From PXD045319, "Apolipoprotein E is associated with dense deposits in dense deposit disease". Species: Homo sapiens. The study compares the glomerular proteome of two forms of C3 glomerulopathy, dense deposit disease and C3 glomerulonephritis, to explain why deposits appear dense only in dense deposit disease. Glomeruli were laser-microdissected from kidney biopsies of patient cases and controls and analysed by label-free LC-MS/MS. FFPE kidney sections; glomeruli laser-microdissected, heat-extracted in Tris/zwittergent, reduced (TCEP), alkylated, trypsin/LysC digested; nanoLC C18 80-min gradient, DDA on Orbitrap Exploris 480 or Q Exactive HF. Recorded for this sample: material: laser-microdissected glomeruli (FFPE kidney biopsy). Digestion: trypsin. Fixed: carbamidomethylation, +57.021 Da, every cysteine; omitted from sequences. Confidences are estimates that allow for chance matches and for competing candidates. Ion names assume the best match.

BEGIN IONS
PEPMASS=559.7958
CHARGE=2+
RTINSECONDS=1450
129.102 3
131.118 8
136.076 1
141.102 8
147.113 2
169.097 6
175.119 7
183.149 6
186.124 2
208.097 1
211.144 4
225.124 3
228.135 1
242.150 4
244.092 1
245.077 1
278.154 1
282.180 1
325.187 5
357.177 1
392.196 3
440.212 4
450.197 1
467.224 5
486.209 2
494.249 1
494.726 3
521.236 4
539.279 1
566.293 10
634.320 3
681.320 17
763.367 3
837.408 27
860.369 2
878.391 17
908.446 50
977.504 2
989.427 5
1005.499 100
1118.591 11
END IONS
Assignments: 175.12 = y(1), 467.22 = y(3), 566.29 = y(4), 681.32 = y(5), 837.41 = y(6), 908.45 = y(7), 1005.50 = y(8), 211.14 = b(2), 282.18 = b(3), 450.20 = y(3)-NH3, 494.25 = y(8)-H2O²⁺, 183.15 = a(2), 141.10 = int. PA-CO, 169.10 = int. PA, 228.14 = int. AK(+27.99), 325.19 = int. PAK(+27.99), 440.21 = int. PAK(+27.99)D, 539.28 = int. PAK(+27.99)DV, 136.08 = immonium Y
Best candidate: LPAK(+27.99)DVYER
Confidence: 90%
PTMs: formylation on K4 | Elemental formula: C50H79N13O16 | Precursor error: +0.2 ppm | Matched intensity: 76% | Bonds covered: 7 of 8 | Protein match: Podocalyxin (PODXL, O00592) | Residues: 419-427 | Taxon: Homo sapiens | Observed mass: 1117.577 Da | Residues the ladder does not order: Y7-E8